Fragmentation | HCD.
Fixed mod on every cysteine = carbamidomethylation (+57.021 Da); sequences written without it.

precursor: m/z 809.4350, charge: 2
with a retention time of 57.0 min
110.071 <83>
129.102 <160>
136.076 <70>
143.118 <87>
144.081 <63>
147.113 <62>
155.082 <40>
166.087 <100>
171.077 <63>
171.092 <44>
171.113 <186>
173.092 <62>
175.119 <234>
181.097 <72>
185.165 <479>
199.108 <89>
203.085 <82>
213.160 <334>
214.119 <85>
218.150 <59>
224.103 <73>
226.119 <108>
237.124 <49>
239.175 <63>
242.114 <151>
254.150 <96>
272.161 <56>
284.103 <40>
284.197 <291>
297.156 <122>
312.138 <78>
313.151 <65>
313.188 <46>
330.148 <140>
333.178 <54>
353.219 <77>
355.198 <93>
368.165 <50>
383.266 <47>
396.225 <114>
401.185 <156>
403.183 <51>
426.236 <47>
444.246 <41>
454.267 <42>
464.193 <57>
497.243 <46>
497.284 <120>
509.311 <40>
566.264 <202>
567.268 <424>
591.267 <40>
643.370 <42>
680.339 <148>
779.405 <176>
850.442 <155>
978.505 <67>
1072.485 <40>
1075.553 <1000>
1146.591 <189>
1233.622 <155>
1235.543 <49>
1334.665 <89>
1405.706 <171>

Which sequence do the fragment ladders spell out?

Taking the precursor at m/z 809.4350 with its charge of 2+, we get a neutral mass of 1616.855 Da.

The y-ion series, read from the C-terminus, with a start of 19.018 (water plus a proton):
y1 175.119: +156.101 = R
y(n) 680.339: +505.220 = a gap (residues unknown)
y(n) 779.405: +99.066 = V
y(n) 850.442: +71.037 = A
y(n) 978.505: +128.063 = Q
y(n) 1075.553: +97.048 = P
y(n) 1146.591: +71.038 = A
y(n) 1233.622: +87.031 = S
y(n) 1334.665: +101.043 = T
y(n) 1405.706: +71.041 = A
Remaining mass between the last y ion and MH+: 212.16 = a gap (could be L/I + V, in either order)

Starting from a proton (1.007), the b series reads from the N-terminus:
b2 213.160: +212.153 = a gap (could be L/I + V, in either order)
b3 284.197: +71.037 = A

That gives <212.153>ATSAPQAV<505.220>R; these steps do not settle the rest.

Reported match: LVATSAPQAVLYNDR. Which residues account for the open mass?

- LV: calculated 212.152, observed 212.153
- LYND: calculated 505.217, observed 505.220
The whole peptide comes to 1616.852 Da, against 1616.855 measured.

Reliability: confident, 99%
Labelled peaks: {"imm Y": 136.076, "VA-CO internal": 143.118, "AT-H2O internal": 155.082, "VA internal": 171.113, "AT internal": 173.092, "y(1)": 175.119, "a(2)": 185.165, "b(2)": 213.160, "PQ internal": 226.119, "VAT-H2O internal": 254.150, "VAT internal": 272.161, "b(3)": 284.197, "APQ internal": 297.156, "PQAV internal": 396.225, "b(5)-H2O": 454.267, "PQAVL internal": 509.311, "y(5)": 680.339, "y(6)": 779.405, "y(7)": 850.442, "y(8)": 978.505, "y(9)": 1075.553, "y(10)": 1146.591, "y(11)": 1233.622, "y(12)": 1334.665, "y(13)": 1405.706}